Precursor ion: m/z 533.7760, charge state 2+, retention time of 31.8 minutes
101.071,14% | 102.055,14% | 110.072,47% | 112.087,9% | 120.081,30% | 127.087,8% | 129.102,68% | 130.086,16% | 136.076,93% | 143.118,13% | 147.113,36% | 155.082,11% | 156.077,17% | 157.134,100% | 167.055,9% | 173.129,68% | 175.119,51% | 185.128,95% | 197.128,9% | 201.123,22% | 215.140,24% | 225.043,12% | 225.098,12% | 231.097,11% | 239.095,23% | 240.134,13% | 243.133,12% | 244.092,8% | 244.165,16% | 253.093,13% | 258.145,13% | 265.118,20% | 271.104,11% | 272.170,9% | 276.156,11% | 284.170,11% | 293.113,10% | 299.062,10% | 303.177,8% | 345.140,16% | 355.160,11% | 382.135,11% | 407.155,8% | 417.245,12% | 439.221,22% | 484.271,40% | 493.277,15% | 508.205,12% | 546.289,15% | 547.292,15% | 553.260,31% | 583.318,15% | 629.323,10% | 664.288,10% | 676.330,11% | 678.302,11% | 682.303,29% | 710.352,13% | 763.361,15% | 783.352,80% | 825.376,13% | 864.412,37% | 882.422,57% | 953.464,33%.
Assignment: LAVTENYEK, 0.99
Precursor mass error: +3.0 ppm
Bonds covered: 8 of 8
From protein: Nuclear migration protein nudC (nudC, Q9VVA6)
Position in protein: 63-71
Protein's organism: Drosophila melanogaster
Measured neutral mass: 1065.537 Da
Residues the ladder does not order: none
Assignments:
102.055,Imm-E
129.102,y1-H2O
130.086,y1-NH3
136.076,Imm-Y
147.113,y1
157.134,a2
173.129,VT-CO internal
185.128,b2
201.123,VT internal
231.097,TE internal
244.092,EN internal
258.145,y2-H2O
265.118,YE-CO internal
276.156,y2
293.113,YE internal
345.140,TEN internal
407.155,ENY internal
439.221,y3
508.205,TENY internal
553.260,y4
664.288,y5-H2O
682.303,y5
783.352,y6
864.412,y7-H2O
882.422,y7
953.464,y8

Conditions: Biological source: Drosophila melanogaster. Enzyme used for proteolysis: trypsin. Spectra were recorded on Q Exactive using HCD fragmentation.